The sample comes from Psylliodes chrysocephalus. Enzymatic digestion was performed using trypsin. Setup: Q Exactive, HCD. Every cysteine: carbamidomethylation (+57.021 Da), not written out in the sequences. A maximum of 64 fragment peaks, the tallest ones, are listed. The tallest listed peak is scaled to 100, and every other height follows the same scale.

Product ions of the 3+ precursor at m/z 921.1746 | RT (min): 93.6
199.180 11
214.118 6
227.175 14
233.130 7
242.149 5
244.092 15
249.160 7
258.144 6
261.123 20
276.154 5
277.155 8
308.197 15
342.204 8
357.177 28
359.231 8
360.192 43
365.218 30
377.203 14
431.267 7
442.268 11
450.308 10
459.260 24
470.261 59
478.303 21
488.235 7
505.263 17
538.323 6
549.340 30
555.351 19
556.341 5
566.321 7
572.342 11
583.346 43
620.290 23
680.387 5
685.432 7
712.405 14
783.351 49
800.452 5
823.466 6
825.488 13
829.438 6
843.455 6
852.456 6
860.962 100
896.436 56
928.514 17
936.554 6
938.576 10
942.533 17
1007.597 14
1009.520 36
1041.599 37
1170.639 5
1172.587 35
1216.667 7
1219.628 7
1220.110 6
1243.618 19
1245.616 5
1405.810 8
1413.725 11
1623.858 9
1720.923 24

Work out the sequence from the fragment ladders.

Converting the precursor at m/z 921.1746 (3+) to neutral mass gives 2760.502 Da.

y-ion series, C-terminus onward, starting at 19.018 (water plus a proton):
y2 276.154: +257.136 = a gap (could be A + W, or E + K, or R + T, in either order)
y3 377.203: +101.049 = T
y4 505.263: +128.060 = Q
y5 620.290: +115.027 = D
y6 783.351: +163.061 = Y
y7 896.436: +113.085 = L/I
y8 1009.520: +113.084 = L/I
y9 1172.587: +163.067 = Y
y10 1243.618: +71.031 = A
y12 1413.725: +170.107 = a gap (could be A + V, or G + L/I, in either order)
y14 1623.858: +210.133 = a gap (could be L/I + P, in either order)
y15 1720.923: +97.065 = P
Last y ion to whole peptide (MH+): 1040.59 = a gap that this step does not resolve

The b-ion series, read from the N-terminus, with a start of 1.007 (one proton):
b2 227.175: +226.168 = possibly L/I + L/I
b3 342.204: +115.029 = D
b4 470.261: +128.057 = Q
b5 583.346: +113.085 = L/I
b7 843.455: +260.109 = a gap (could be L/I + M(+15.99), or P + Y, in either order)
b8 942.533: +99.078 = V
b9 1041.599: +99.066 = V
b 1405.810: +364.211 = a gap that this step does not resolve

Across the two ladders, b 1405.810 to the complement of y 1413.725: 57.02 = G
Across the two ladders, b 1405.810 to the complement of y 1243.618: 113.09 = L/I

From these steps alone: {226.168}DQL{260.109}VVP{210.133}GLAYLLYDQT{257.136}. Each L may be isoleucine.

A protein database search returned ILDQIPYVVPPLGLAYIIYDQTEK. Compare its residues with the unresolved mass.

Gap 226.168 -> IL (226.168)
Gap 260.109 -> PY (260.116)
Gap 210.133 -> PL (210.137)
Gap 257.136 -> EK (257.138)
The whole peptide comes to 2760.499 Da, against 2760.502 measured.

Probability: 99%
Fragment ions: {"a2": 199.180, "b2": 227.175, "int. PY-28": 233.130, "int. QI": 242.149, "int. DQ": 244.092, "int. YI-28": 249.160, "y2-18": 258.144, "int. PY": 261.123, "y2": 276.154, "int. YI": 277.155, "int. PPL": 308.197, "b3": 342.204, "int. LDQ": 357.177, "int. PYV": 360.192, "int. PPLG": 365.218, "y3": 377.203, "a4": 442.268, "int. PYVV": 459.260, "b4": 470.261, "int. PPLGL": 478.303, "y4-17": 488.235, "y4": 505.263, "int. PPLGLA": 549.340, "a5": 555.351, "b5-17": 566.321, "b5": 583.346, "y5": 620.290, "y6": 783.351, "b7": 843.455, "y15-17^2+": 852.456, "y15^2+": 860.962, "y7": 896.436, "b8": 942.533, "y8": 1009.520, "b9": 1041.599, "y9": 1172.587, "y10": 1243.618, "b13": 1405.810, "y12": 1413.725, "y14": 1623.858, "y15": 1720.923}